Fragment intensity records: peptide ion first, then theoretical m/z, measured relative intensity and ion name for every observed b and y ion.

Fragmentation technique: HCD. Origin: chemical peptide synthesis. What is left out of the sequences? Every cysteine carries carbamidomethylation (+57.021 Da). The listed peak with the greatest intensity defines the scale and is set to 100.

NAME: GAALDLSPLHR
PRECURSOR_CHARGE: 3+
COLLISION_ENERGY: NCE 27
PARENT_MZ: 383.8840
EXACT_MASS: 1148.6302
129.066:44 (b2)
175.119:15 (y1)
200.103:22 (b3)
261.661:35 (y4(2+))
305.177:24 (y5(2+))
312.178:13 (y2)
313.187:4 (b4)
361.719:9 (y6(2+))
419.233:20 (y7(2+))
425.262:11 (y3)
428.214:3 (b5)
475.775:13 (y8(2+))
511.293:7 (y9(2+))
522.315:100 (y4)
609.347:68 (y5)
722.431:25 (y6)
837.458:47 (y7)
838.467:21 (b9)

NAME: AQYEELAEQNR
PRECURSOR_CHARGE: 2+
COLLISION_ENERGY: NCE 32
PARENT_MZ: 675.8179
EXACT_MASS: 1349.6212
175.119:9 (y1)
200.103:89 (b2)
289.162:10 (y2)
363.166:14 (b3)
417.220:21 (y3)
492.209:5 (b4)
546.263:32 (y4)
617.300:67 (y5)
621.251:3 (b5)
730.384:48 (y6)
734.336:2 (b6)
859.427:55 (y7)
988.469:47 (y8)
1151.533:100 (y9)

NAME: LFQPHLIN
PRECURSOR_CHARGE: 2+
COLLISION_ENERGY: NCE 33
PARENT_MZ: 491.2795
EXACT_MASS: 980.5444
133.061:51 (y1)
246.145:6 (y2)
261.160:39 (b2)
312.169:7 (b5(2+))
389.218:7 (b3)
496.288:59 (y4)
593.341:100 (y5)
623.330:35 (b5)
721.399:11 (y6)
736.414:29 (b6)
868.468:18 (y7)